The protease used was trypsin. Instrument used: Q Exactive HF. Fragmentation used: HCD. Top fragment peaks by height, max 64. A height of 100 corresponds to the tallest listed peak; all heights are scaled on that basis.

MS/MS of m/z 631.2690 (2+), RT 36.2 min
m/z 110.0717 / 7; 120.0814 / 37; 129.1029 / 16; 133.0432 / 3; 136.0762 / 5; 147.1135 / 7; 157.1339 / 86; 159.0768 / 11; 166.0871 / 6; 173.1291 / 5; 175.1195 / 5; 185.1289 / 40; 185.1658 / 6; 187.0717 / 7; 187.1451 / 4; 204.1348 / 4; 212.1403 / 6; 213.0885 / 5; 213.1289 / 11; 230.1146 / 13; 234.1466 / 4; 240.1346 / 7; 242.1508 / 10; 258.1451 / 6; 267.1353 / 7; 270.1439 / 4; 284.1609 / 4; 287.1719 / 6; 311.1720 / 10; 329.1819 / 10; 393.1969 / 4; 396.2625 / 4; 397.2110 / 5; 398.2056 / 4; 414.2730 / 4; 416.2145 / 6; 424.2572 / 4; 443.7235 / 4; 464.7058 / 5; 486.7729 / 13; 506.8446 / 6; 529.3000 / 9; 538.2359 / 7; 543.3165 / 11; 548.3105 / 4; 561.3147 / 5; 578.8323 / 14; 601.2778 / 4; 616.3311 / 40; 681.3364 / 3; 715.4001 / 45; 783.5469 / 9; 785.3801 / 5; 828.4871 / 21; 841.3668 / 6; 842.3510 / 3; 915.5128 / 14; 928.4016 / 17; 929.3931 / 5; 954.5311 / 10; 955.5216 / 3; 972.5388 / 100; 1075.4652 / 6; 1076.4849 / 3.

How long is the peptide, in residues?
A total of 10 residues.

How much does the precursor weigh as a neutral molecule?
Evaluating 2 × (m/z − 1.00728) gives 1260.523 Da.

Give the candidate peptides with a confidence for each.
* DAFSC(+57.02)FHYSK, confident

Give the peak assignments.
110.0717 H immonium
120.0814 F immonium
129.1029 y1-H2O+
133.0432 C(cam) immonium
136.0762 Y immonium
147.1135 y1+
159.0768 a2+
187.0717 b2+
234.1466 y2+
397.2110 y3+
464.7058 y7++
538.2359 y8++
681.3364 y5+
841.3668 y6+
928.4016 y7+
1075.4652 y8+

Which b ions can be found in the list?
b2.